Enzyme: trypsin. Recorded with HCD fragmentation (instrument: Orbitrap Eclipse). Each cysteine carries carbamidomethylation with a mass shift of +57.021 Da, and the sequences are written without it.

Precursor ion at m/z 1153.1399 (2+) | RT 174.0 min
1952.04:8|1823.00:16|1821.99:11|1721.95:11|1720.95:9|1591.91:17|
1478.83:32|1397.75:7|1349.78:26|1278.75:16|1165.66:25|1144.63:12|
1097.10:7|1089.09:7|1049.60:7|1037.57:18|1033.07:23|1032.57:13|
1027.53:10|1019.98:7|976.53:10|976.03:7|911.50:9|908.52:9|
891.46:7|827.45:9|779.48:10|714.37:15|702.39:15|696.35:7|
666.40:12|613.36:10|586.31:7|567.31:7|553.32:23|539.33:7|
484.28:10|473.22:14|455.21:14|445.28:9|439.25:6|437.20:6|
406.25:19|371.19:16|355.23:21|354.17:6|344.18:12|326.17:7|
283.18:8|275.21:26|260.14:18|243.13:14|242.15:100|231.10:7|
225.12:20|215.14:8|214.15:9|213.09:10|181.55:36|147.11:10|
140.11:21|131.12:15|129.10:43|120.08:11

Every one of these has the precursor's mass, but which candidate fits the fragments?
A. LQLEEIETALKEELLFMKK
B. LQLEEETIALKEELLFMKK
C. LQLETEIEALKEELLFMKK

C; LQLETEIEALKEELLFMKK. Looking at matched b and y ions, we get 20 for A, 20 for B and 25 for C.

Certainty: very high
Labelled peaks: y(1)+ +K at 147.11 | y(2)+ +K at 275.21 | y(3)+ +M at 406.25 | y(4)+ +F at 553.32 | y(5)+ +L at 666.40 | y(6)+ +L at 779.48 | y(7)+ +E at 908.52 | y(8)+ +E at 1037.57 | y(9)+ +K at 1165.66 | y(10)+ +L at 1278.75 | y(11)+ +A at 1349.78 | y(12)+ +E at 1478.83 | y(13)+ +I at 1591.91 | y(14)+ +E at 1720.95 | y(15)+ +T at 1821.99 | y(15)++ at 911.50 | y(16)++ +E at 976.03 | y(17)++ +L at 1032.57 | b(2)+ +LQ at 242.15 | b(3)+ +L at 355.23 | b(4)+ +E at 484.28 | b(6)+ +TE at 714.37 | b(7)+ +I at 827.45 | b(9)+ +EA at 1027.53 | b(12)+ +LKE at 1397.75 | y(1)-H2O+ at 129.10 | b(2)-NH3+ at 225.12 | b(5)-H2O+ at 567.31 | b(6)-H2O+ at 696.35 | a(2)+ at 214.15 | precursor-NH3++ at 1144.63 | int. ET-H2O at 213.09 | int. LE-CO at 215.14 | int. ET at 231.10 | int. LE at 243.13 | int. MK at 260.14 | int. LET-H2O at 326.17 | int. LET at 344.18 | int. QLE at 371.19 | int. LETE at 473.22 | immonium F at 120.08 | y(16)++ 13C at 976.53 | y(17)++ 13C at 1033.07 | y(14)+ 13C at 1721.95 | y(15)+ 13C at 1823.00